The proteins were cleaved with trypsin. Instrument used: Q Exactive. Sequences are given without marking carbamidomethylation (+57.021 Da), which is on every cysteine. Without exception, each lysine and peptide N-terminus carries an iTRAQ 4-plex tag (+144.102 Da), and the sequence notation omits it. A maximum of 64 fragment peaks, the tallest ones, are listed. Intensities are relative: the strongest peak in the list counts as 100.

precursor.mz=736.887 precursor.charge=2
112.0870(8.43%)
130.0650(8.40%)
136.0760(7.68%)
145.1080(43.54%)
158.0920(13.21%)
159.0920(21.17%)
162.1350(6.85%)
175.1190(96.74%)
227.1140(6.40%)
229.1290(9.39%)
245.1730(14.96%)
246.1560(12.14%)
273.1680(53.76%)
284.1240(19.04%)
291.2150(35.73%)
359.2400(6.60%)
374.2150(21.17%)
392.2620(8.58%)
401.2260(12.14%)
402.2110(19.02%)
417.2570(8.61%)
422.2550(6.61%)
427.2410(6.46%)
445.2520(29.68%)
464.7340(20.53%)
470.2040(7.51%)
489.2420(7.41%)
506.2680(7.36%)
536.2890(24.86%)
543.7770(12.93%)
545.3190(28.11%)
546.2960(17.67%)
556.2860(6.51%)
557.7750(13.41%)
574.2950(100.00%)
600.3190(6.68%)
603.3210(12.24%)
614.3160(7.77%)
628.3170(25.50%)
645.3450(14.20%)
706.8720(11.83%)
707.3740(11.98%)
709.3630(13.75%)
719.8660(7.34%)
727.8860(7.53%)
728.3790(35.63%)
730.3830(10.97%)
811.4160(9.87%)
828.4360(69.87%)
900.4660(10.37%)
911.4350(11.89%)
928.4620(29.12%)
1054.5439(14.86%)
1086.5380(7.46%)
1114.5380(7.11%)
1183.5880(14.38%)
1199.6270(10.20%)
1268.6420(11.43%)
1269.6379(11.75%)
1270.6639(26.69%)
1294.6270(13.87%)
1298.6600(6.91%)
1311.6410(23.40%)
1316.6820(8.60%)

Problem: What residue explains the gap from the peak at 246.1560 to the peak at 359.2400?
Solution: gap=113.0840; residue=leucine or isoleucine (L/I); residue mass=113.0841

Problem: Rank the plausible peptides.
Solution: QESRPGEWLAR, probability 0.99

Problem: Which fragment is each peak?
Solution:
ion	m/z
immonium R-NH3	112.0870
whole tag	145.1080
y1-NH3	158.0920
immonium W	159.0920
y1	175.1190
y2-NH3	229.1290
a1	245.1730
y2	246.1560
b1	273.1680
internal-PGE	284.1240
y3	359.2400
a2	374.2150
b2	402.2110
b7 2+	464.7340
internal-PGEW	470.2040
b3	489.2420
y9 2+	536.2890
y4	545.3190
b8 2+	557.7750
b9 2+	614.3160
b4-NH3	628.3170
b4	645.3450
p-H2O 2+	727.8860
p-NH3 2+	728.3790
y7-NH3	811.4160
y7	828.4360
a7	900.4660
b7-NH3	911.4350
b7	928.4620
y9-NH3	1054.5439
a8	1086.5380
b8	1114.5380
y10-NH3	1183.5880
a10	1270.6639
b10	1298.6600

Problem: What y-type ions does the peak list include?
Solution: y1, y2, y3, y4, y7 and y9.

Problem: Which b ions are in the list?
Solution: b1, b2, b3, b4, b7, b8, b9 and b10.

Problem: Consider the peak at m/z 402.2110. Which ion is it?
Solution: The ion observed at m/z 402.2110 is b2. It represents the first 2 residues (QE), charge 1+.